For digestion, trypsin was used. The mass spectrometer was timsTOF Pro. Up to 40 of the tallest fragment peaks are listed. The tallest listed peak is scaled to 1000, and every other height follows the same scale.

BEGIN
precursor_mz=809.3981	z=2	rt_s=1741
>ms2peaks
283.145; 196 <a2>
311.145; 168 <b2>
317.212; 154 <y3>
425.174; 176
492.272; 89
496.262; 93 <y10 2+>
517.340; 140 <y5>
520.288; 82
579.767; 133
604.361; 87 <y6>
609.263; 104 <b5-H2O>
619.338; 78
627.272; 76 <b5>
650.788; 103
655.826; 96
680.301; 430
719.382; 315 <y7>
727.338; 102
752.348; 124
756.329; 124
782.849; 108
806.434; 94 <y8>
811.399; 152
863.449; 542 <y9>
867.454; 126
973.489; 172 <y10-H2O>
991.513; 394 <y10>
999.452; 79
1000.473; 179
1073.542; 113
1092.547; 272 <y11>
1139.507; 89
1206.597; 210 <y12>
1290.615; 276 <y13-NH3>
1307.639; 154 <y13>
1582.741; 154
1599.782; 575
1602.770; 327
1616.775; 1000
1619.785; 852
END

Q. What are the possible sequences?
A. {"YFTNTQGSN[+0.9840]SSIGLK": "98%"}

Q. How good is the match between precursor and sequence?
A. Calculated m/z: 809.3914; error: +8.3 ppm.

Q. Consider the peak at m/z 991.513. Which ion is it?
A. The ion y10 accounts for m/z 991.513: the last 10 residues (QGSNSSIGLK), charge 1+.

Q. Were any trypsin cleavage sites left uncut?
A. Zero missed sites.